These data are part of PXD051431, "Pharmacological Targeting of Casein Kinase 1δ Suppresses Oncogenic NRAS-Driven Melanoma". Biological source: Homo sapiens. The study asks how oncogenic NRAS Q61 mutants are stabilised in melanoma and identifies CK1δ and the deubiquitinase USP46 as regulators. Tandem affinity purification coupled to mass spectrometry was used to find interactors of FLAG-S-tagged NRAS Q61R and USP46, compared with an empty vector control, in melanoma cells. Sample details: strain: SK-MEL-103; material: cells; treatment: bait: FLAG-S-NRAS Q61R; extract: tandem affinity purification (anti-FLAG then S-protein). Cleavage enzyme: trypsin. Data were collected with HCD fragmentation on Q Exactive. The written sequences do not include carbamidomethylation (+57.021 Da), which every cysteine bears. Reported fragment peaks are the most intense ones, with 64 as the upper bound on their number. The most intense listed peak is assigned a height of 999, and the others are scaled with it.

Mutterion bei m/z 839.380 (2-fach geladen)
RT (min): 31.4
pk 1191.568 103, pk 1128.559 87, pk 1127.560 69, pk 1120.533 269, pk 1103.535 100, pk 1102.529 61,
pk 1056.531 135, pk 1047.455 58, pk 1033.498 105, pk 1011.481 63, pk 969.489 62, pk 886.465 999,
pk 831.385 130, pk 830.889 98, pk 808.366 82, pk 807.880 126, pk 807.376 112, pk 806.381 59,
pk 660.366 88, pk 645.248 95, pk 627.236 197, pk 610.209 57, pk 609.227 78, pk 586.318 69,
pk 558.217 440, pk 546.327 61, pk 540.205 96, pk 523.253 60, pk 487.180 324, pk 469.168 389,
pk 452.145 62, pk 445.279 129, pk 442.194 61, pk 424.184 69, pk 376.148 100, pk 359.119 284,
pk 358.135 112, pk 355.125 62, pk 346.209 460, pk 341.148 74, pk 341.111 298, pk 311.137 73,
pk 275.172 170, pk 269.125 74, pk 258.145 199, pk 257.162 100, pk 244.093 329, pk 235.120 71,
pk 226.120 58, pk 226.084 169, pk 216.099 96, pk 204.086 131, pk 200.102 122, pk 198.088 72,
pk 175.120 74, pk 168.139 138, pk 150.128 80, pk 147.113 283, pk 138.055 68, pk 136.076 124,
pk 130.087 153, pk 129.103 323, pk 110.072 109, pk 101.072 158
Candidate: [+27.9949]-NTDQASM[+15.9949]PENTVAQK (90%)
Backbone bonds with an ion: 12 of 14
Protein: Myosin-10 (MYH10, P35580)
Organism: Homo sapiens
Observed mass: 1676.745 Da
Order taken from the database: N1-T2, P8-E9
Peak identities:
immonium Q 101.072
y1-H2O 129.103
y1-NH3 130.087
y1 147.113
internal QA 200.102
a2 216.099
b2-H2O 226.084
b2 244.093
y2-H2O 257.162
y2-NH3 258.145
y2 275.172
b3-H2O 341.111
internal PEN 341.148
y3 346.209
b3 359.119
internal PENT 442.194
y4 445.279
b4-H2O 469.168
b4 487.180
b5-H2O 540.205
y5 546.327
b5 558.217
b6-H2O 627.236
b6 645.248
y6 660.366
precursor-CH4SO++ 807.376
precursor-CH4SO++ iso1 807.880
y8 886.465
y9 1033.498
y10-CH4SO 1056.531
y10-H2O 1102.529
y10 1120.533
y11 1191.568